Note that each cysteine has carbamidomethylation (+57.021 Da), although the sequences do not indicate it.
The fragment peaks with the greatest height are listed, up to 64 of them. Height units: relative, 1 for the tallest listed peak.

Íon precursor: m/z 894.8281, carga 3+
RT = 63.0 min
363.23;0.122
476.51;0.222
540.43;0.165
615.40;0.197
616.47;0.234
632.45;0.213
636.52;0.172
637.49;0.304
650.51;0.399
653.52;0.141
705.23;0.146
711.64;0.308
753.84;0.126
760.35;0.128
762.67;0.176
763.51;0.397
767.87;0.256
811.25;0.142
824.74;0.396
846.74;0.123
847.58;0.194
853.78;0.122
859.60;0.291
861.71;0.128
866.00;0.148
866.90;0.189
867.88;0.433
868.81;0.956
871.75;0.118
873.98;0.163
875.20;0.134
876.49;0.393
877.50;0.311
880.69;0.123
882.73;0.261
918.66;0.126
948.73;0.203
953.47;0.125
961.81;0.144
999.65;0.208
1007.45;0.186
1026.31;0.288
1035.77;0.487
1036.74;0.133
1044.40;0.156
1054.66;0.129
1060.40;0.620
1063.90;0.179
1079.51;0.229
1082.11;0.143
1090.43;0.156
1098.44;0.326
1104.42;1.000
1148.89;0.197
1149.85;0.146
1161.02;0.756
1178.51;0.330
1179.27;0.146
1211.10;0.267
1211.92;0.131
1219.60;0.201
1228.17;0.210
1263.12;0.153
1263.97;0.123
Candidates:
1) SNEVPRVLN[Deamidated]GLGIAIISTSQGVLTDK [0.30]
2) SN[Deamidated]EVPRVLNGLGIAIISTSQGVLTDK [0.10]
3) none of these [0.60]
Too few site-determining ions to place the modification firmly.
Observed mass: 2681.462 Da
Matched peaks (first sequence):
mz,ion
363.23,y(3)
476.51,y(4)
632.45,y(6)
711.64,b(14)++
824.74,b(16)++
847.58,y(8)
918.66,b(18)++
948.73,y(9)
1026.31,b(20)++
1035.77,y(10)
1036.74,y(10) isotope
1054.66,b(21)++
1104.42,b(22)++
1148.89,y(11)
1149.85,y(11) isotope
1161.02,b(23)++

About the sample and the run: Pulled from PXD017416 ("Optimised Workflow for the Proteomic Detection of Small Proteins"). The material is from Bacillus subtilis subsp. subtilis str. 168. Sample details: strain: 168 trp+; material: cells (intracellular proteins); extract: Lys-C digest; method: LTQ Orbitrap Elite, CID. Method used for fragmentation: CID. Low-resolution MS/MS; allow 0.5 m/z on fragment masses.